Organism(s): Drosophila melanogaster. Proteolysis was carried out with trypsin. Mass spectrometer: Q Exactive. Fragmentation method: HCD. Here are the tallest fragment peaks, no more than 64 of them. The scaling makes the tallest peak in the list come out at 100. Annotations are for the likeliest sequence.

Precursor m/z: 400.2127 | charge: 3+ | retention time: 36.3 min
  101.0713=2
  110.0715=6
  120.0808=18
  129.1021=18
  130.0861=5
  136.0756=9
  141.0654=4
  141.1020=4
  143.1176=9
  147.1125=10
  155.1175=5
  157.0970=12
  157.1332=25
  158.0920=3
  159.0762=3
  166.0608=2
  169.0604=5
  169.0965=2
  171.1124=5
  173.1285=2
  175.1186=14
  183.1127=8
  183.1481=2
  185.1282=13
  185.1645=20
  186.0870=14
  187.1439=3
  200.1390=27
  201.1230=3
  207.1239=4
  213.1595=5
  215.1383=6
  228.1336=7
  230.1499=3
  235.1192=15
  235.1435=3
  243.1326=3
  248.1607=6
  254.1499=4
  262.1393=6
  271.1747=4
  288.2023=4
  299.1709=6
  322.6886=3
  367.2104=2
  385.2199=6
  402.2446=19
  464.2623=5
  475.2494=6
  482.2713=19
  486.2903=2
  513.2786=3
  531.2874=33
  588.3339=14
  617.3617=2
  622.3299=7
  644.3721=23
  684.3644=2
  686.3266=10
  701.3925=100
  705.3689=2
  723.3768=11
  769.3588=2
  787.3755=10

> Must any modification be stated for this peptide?
Yes, the peptide has oxidation on M7.

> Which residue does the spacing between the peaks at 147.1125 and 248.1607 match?
Measured gap 101.0482 versus residue mass 101.0477: a match to threonine (T).

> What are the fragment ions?
147.1125	y1 +K
248.1607	y2 +T
385.2199	y3 +H
482.2713	y4 +P
686.3266	y6 +GM(ox)
787.3755	y7 +T
185.1282	b2 +LA
299.1709	b3 +N
129.1021	y1-H2O
130.0861	y1-NH3
230.1499	y2-H2O
367.2104	y3-H2O
464.2623	y4-H2O
622.3299	y6-CH4SO
723.3768	y7-CH4SO
769.3588	y7-H2O
157.1332	a2
271.1747	a3
110.0715	imm H

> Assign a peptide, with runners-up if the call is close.
- LANLTGM(ox)PHTK (near certain)

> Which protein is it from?
IP09819p (Dmel\CG15602, Q4QQ70), residues 156 to 166.

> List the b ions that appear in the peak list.
b2 and b3.

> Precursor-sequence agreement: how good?
Calc. m/z 400.2131, error -1.1 ppm.

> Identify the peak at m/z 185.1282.
What appears at m/z 185.1282 is b2, namely the first 2 residues (LA), charge 1+.